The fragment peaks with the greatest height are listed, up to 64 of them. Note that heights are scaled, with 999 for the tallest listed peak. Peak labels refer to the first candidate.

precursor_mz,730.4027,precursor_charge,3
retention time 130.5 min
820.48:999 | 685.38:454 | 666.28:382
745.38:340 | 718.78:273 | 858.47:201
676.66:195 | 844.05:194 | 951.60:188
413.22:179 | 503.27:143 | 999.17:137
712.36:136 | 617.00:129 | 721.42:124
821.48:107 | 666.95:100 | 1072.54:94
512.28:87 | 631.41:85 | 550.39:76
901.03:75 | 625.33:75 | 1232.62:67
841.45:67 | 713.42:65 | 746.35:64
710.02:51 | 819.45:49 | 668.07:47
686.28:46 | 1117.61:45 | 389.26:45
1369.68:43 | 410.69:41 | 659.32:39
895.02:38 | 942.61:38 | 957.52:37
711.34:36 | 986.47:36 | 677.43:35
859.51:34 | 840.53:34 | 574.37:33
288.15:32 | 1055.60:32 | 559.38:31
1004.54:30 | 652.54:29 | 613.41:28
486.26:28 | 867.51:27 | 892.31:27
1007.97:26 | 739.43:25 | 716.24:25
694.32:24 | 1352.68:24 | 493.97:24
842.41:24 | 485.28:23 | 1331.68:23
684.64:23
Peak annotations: 288.15 = y2, 389.26 = y3, 503.27 = y4, 631.41 = y5, 745.38 = y6, 858.47 = y7, 957.52 = y8, 1072.54 = y9, 1369.68 = y12, 685.38 = y12^2, 574.37 = b3, 721.42 = b4, 820.48 = b5, 1004.54 = b7, 1117.61 = b8, 559.38 = b8^2, 1232.62 = b9, 617.00 = b9^2, 1331.68 = b10, 666.28 = b10^2, 844.05 = b13^2, 901.03 = b14^2, 951.60 = b15^2, 485.28 = y4-18, 486.26 = y4-17, 613.41 = y5-18, 840.53 = y7-18, 841.45 = y7-17, 1352.68 = y12-17, 986.47 = b7-18, 550.39 = b8-18^2, 942.61 = b15-18^2, 999.17 = b16-18^2, 746.35 = y6 isotope, 821.48 = b5 isotope, 842.41 = y7-17 isotope, 859.51 = y7 isotope
First choice: (tmt)-AC(cam)LFVPSIDVLNQNTLR
Match confidence: 0.99
Modified residues: a TMT 6/10/11-plex tag on the N-terminus and carbamidomethylation on C2
Calculated mass: 2188.1877 Da
Precursor error: -0.7 ppm
Species: Homo sapiens

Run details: Sample origin: Homo sapiens. Sample conditions: fraction: 5. The sample was digested using trypsin. Fragmentation: CID; instrument: Orbitrap Fusion Lumos. MS2 resolution: low (0.5 m/z tolerance).